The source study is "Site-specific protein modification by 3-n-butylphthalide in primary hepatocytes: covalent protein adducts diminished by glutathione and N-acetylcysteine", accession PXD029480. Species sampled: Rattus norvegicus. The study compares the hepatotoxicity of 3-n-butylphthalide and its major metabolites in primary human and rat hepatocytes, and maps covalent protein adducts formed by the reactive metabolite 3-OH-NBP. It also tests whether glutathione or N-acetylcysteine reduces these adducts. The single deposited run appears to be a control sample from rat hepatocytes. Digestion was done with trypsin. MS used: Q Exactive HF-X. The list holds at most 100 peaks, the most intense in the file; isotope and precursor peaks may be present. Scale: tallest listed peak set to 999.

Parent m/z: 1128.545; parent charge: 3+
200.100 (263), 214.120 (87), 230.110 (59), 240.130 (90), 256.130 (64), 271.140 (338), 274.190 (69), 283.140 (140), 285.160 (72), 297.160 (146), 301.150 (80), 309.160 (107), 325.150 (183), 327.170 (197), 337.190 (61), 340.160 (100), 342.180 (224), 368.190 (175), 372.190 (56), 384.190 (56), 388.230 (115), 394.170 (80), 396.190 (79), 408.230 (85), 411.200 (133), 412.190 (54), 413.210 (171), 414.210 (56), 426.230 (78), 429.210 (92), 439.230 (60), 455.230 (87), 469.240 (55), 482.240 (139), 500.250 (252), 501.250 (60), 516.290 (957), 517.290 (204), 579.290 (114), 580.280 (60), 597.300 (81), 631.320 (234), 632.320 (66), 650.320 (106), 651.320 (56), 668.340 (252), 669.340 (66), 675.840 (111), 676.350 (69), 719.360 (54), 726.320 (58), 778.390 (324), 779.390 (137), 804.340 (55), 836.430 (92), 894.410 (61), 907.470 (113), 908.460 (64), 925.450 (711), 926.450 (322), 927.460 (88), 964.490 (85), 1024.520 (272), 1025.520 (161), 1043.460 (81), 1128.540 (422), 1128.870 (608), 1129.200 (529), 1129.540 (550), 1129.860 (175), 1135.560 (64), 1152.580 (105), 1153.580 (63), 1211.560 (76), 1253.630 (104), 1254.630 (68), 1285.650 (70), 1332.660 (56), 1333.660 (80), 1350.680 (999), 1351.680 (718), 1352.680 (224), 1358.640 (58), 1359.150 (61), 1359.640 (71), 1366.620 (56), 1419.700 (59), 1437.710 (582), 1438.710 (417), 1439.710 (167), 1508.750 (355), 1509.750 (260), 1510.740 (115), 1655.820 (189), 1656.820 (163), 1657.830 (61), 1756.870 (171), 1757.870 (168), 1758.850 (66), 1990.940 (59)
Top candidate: AQAAASPAPAAGP[+15.9949]GQMSFTFASPTQVFFDGANVR
Est. probability: 65%
Other possibilities: AQAAASPAPAAGPGQM[+15.9949]SFTFASPTQVFFDGANVR 35%
The doubt is over which residue is modified.
Measured neutral mass: 3382.613 Da
Matched peaks for the leading candidate: 200.100 [b2], 214.120 [internal NV], 256.130 [internal ASP], 271.140 [b3], 274.190 [y2], 301.150 [internal AAAS], 325.150 [b4-NH3], 337.190 [internal PAPA], 342.180 [b4], 388.230 [y3], 396.190 [b5-NH3], 413.210 [b5], 414.210 [b5 iso1], 482.240 [b6-H2O], 500.250 [b6], 501.250 [b6 iso1], 516.290 [y5], 517.290 [y5 iso1], 579.290 [b7-H2O], 580.280 [b7-NH3], 597.300 [b7], 631.320 [y6], 632.320 [y6 iso1], 650.320 [b8-H2O], 651.320 [b8-H2O iso1], 668.340 [b8], 669.340 [b8 iso1], 675.840 [y12^2+], 719.360 [y13^2+], 778.390 [y7], 779.390 [y7 iso1], 836.430 [b10], 907.470 [b11], 925.450 [y8], 926.450 [y8 iso1], 927.460 [y8 iso2], 964.490 [b12], 1024.520 [y9], 1025.520 [y9 iso1], 1128.540 [p^3+], 1128.870 [p^3+ iso1], 1129.200 [p^3+ iso2], 1129.540 [p^3+ iso3], 1135.560 [y10-NH3], 1152.580 [y10], 1153.580 [y10 iso1], 1253.630 [y11], 1254.630 [y11 iso1], 1332.660 [y12-H2O], 1333.660 [y12-NH3], 1350.680 [y12], 1351.680 [y12 iso1], 1352.680 [y12 iso2], 1358.640 [y26^2+], 1359.150 [y26^2+ iso1], 1359.640 [y26^2+ iso2], 1419.700 [y13-H2O], 1437.710 [y13], 1438.710 [y13 iso1], 1439.710 [y13 iso2], 1508.750 [y14], 1509.750 [y14 iso1], 1655.820 [y15], 1656.820 [y15 iso1], 1657.830 [y15 iso2], 1756.870 [y16], 1757.870 [y16 iso1], 1990.940 [y18]